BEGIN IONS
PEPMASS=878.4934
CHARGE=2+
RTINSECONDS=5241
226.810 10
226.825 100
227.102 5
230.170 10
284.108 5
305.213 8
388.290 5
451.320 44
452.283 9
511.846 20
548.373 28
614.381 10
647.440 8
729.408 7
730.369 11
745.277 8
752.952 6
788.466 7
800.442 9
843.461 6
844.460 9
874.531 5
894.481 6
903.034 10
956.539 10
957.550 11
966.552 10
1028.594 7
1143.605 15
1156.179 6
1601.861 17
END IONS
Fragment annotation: y1 +K(+304.21) (451.320), y2 +Y (614.381), y3 +D (729.408), y4 +A (800.442), b1 +(+304.21)-F (452.283), b3 +YD (730.369), b4 +L (843.461), b5 +I (956.539), tag ion (305.213), b5 iso1 (957.550)
Sequences that fit:
- (+304.21)-FYDLIADYK(+304.21) (high)
Intensity explained: 29%
Backbone bonds with an ion: 7 of 8
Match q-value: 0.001
Species: Bdellovibrio bacteriovorus

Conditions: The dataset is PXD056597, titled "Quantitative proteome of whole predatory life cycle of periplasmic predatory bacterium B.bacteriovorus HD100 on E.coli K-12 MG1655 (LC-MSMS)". This sample is of Bdellovibrio bacteriovorus HD100 origin. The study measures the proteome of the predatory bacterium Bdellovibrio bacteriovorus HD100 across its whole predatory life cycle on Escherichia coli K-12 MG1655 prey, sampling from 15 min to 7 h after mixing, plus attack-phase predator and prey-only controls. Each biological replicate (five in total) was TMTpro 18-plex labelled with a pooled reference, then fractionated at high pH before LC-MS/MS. Sample conditions: strain: HD100 and K-12 MG1655; material: cell pellet; genotype: wild type; medium: Ca/HEPES buffer. Peptides were produced with trypsin as the protease. The mass spectrometer was Orbitrap Fusion Lumos.